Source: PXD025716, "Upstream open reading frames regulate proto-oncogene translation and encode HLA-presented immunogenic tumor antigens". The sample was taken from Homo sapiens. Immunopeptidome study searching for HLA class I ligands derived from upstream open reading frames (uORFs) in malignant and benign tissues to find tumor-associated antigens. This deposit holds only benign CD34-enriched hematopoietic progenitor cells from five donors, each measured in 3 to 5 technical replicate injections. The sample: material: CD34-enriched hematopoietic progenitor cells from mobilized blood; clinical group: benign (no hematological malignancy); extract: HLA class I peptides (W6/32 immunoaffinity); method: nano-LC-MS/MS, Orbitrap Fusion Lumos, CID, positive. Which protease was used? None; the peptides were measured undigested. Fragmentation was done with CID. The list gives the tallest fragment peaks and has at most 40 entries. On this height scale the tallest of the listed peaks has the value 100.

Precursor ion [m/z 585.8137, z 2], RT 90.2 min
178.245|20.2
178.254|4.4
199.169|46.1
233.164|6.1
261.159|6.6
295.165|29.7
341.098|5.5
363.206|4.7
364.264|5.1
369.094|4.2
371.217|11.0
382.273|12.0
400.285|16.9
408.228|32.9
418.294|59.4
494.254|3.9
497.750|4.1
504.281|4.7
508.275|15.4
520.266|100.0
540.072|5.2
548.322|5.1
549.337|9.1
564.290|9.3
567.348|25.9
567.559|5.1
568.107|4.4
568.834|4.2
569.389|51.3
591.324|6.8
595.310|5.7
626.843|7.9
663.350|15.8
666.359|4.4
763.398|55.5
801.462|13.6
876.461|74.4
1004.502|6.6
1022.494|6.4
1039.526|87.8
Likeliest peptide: FIFPASNVYL
Assignment confidence: almost certain, 99%
Formula: C59H83N11O14; Theoretical neutral mass: 1169.6121 Da; Precursor mass error: +0.6 ppm; Bond coverage: 6 of 9; Source protein: Ubiquitin carboxyl-terminal hydrolase 9X (USP9X, Q93008); Location: 1466-1475; Observed mass: 1169.613 Da; Residues whose order the peaks leave open: F1-I2, P4-A5, N7-V8
What each peak is:
- 233.164: a2
- 261.159: b2
- 295.165: y2
- 408.228: b3
- 508.275: y4
- 595.310: y5
- 663.350: b6
- 763.398: y7
- 876.461: b8
- 1022.494: b9-NH3
- 1039.526: b9